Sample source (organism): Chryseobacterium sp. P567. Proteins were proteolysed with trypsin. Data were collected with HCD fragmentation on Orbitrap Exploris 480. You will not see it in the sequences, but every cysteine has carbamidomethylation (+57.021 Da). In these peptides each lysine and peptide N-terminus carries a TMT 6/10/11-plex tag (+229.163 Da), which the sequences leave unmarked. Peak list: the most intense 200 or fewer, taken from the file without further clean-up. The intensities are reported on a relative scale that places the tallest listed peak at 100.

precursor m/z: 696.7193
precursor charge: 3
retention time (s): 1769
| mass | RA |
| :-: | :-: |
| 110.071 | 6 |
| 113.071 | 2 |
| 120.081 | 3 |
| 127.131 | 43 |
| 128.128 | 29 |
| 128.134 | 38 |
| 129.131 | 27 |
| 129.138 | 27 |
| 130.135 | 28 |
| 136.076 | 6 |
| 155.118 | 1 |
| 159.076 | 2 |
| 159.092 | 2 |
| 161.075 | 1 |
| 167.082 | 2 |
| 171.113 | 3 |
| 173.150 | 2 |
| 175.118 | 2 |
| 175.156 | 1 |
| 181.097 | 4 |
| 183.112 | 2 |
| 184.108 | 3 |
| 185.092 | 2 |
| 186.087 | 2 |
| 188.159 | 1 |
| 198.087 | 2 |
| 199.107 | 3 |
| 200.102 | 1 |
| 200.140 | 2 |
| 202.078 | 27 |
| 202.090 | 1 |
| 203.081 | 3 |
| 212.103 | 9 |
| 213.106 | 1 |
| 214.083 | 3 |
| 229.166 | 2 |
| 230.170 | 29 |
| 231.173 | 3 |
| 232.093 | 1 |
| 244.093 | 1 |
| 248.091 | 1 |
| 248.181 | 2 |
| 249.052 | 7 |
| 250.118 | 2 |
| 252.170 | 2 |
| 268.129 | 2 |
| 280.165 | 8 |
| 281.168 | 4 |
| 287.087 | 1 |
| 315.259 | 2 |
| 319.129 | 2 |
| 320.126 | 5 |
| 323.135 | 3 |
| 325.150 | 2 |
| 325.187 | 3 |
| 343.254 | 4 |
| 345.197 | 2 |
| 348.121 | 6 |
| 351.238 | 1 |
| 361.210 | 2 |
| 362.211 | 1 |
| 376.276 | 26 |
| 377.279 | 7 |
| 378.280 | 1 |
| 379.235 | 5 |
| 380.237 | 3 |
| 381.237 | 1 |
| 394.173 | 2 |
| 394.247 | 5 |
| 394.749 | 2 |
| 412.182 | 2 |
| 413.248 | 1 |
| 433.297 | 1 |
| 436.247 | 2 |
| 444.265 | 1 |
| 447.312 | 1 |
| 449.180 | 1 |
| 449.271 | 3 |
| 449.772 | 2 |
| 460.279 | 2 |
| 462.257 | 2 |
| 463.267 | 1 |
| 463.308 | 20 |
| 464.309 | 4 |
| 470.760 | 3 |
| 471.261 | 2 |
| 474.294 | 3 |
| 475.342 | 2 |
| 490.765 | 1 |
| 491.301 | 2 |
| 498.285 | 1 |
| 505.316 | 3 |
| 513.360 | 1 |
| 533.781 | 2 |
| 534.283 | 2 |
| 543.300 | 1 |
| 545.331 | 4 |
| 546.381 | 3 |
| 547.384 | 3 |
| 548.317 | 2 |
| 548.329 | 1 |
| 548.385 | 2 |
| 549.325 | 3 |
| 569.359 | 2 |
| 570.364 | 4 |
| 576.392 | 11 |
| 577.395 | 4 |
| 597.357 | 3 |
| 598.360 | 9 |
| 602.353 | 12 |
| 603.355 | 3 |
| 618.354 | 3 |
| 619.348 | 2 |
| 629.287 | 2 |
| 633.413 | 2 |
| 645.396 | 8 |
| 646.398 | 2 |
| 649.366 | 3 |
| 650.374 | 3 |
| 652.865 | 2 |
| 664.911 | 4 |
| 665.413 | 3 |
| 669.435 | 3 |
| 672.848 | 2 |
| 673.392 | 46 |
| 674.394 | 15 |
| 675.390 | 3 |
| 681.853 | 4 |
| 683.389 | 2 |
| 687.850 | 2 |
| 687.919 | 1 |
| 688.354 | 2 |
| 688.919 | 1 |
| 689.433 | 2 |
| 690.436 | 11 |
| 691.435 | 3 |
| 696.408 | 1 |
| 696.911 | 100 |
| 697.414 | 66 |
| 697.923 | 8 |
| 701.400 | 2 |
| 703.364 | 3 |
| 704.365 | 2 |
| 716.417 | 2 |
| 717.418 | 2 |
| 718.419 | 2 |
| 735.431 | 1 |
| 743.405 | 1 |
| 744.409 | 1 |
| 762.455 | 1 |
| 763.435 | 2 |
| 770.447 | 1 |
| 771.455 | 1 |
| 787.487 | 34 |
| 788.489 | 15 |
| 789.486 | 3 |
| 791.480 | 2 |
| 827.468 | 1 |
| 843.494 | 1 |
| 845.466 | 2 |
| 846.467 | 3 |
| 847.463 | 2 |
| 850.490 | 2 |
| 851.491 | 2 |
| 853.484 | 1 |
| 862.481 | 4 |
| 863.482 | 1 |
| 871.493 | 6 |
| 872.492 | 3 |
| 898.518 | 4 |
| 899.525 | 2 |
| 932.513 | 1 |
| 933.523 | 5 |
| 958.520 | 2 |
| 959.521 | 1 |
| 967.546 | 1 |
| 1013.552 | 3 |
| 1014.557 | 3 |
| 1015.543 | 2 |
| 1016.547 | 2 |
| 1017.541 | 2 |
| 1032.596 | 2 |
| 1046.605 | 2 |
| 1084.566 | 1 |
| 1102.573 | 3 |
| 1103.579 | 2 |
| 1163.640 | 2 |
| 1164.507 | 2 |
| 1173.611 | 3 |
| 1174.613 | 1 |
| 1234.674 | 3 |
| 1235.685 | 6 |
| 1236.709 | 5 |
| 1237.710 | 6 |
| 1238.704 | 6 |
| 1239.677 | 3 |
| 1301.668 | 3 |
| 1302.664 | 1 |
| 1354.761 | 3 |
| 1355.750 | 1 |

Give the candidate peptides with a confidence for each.
IMAGAPTSGSAQPNLSK
Probability correct: 99%
Other contenders: none close

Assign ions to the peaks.
127.131 [reporter ion] | 128.128 [reporter ion] | 128.134 [reporter ion] | 129.131 [reporter ion] | 129.138 [reporter ion] | 130.135 [reporter ion] | 200.102 [internal-AGA] | 214.083 [internal-SGS-H2O] | 230.170 [whole tag] | 231.173 [whole tag 13C] | 232.093 [internal-SGS] | 315.259 [a1] | 325.187 [internal-PNL] | 343.254 [b1] | 376.276 [y1] | 377.279 [y1 13C] | 378.280 [y1 13C2] | 394.247 [y5++] | 394.749 [y5++ 13C] | 449.271 [y6-H2O++] | 449.772 [y6-H2O++ 13C] | 463.308 [y2] | 464.309 [y2 13C] | 474.294 [b2] | 545.331 [b3] | 576.392 [y3] | 577.395 [y3 13C] | 602.353 [b4] | 603.355 [b4 13C] | 645.396 [a5] | 646.398 [a5 13C] | 673.392 [b5] | 674.394 [b5 13C] | 690.436 [y4] | 691.435 [y4 13C] | 770.447 [b6] | 787.487 [y5] | 788.489 [y5 13C] | 789.486 [y5 13C2] | 843.494 [a7] | 853.484 [b7-H2O] | 871.493 [b7] | 872.492 [b7 13C] | 898.518 [y6-NH3] | 899.525 [y6-NH3 13C] | 958.520 [b8] | 959.521 [b8 13C] | 1015.543 [b9] | 1016.547 [b9 13C] | 1084.566 [b10-H2O] | 1102.573 [b10] | 1103.579 [b10 13C] | 1173.611 [b11] | 1174.613 [b11 13C] | 1301.668 [b12] | 1302.664 [b12 13C]

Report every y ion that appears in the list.
y1, y2, y3, y4 and y5.